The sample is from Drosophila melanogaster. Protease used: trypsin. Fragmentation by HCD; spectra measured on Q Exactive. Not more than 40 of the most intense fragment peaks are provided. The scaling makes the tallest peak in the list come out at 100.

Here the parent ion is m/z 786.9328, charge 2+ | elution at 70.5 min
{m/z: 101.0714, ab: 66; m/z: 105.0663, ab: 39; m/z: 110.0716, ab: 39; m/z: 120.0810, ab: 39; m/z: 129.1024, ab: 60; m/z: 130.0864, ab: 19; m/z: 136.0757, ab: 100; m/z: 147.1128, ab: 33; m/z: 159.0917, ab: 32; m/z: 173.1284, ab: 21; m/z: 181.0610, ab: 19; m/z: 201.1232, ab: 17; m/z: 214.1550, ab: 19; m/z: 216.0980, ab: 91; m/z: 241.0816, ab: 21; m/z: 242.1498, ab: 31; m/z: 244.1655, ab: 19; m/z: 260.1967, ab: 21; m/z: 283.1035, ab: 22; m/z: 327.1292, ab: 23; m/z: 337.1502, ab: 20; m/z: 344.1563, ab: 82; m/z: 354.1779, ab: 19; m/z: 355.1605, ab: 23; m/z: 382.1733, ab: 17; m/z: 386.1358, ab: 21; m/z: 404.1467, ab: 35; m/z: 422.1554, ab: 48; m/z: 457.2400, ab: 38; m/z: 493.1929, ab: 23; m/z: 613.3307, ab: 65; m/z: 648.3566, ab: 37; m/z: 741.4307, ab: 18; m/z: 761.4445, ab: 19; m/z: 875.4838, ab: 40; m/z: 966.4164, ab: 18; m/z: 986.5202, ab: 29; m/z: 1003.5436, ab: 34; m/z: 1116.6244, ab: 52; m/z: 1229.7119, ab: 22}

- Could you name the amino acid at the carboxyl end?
  That is lysine (K).

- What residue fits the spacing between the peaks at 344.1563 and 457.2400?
  The difference is 113.0837, which corresponds to leucine or isoleucine (L/I), residue mass 113.0841.

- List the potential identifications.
  SQQLLQNLSSDVLK - 99%

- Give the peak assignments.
  101.0714 immonium Q
129.1024 y1-H2O
130.0864 y1-NH3
147.1128 y1
216.0980 b2
260.1967 y2
327.1292 b3-NH3
344.1563 b3
457.2400 b4
648.3566 y6
761.4445 y7
875.4838 y8
986.5202 y9-NH3
1003.5436 y9
1116.6244 y10
1229.7119 y11

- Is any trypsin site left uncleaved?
  None were missed.

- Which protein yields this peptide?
  Protein penguin (peng, O61345), residues 665 to 678.

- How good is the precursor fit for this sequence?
  The computed m/z is 786.9332; the error is therefore -0.5 ppm.